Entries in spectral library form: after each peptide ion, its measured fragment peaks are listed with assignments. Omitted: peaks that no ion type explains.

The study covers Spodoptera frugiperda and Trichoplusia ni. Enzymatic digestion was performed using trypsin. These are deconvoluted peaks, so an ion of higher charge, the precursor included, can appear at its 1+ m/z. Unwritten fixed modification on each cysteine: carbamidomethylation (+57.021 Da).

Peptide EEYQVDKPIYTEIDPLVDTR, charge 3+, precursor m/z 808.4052
136.076 20 immonium Y
158.093 3 y1-NH3
183.150 6 internal PI-CO
211.144 5 internal PI
213.087 3 internal DP
231.097 9 a2
241.082 3 b2-H2O
247.108 2 internal YT-H2O
259.093 9 b2
265.120 2 internal YT
276.167 30 y2
292.130 12 internal YQ
343.201 2 internal VDK
374.207 2 internal PIY
391.196 6 y3
404.146 4 b3-H2O
421.172 3 internal EYQ
422.157 2 b3
425.239 2 internal DPLV
490.265 5 y4
532.203 5 b4-H2O
550.214 4 b4
631.269 4 b5-H2O
649.285 2 b5
683.381 2 y6-NH3
700.400 100 y6
815.430 30 y7
928.509 19 y8
1057.550 13 y9
1084.519 5 b9-H2O
1102.544 5 b9
1138.572 3 y19-H2O++
1158.600 13 y10
1321.663 7 y11
1495.691 4 b12
1531.811 5 y13
ID confidence: very high, 99%

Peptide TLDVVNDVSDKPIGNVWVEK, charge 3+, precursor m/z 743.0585
129.102 7 y1-H2O
147.113 3 y1
159.092 11 immonium W
187.107 9 internal VS
187.144 100 a2
214.119 2 internal VN
215.103 13 internal DV
215.139 19 b2
229.119 3 internal LD
230.078 7 internal ND
258.145 4 y2-H2O
276.156 8 y2
314.171 3 internal DVV
329.144 16 internal VND
330.167 36 b3
375.226 8 y3
401.239 5 a4
429.235 7 b4
561.304 8 y4
831.438 7 y7
1041.574 58 y9
1169.681 5 y10
1371.734 21 y12
1699.870 19 y15
1798.941 27 y16
2013.039 46 y18
ID confidence: very high, 99%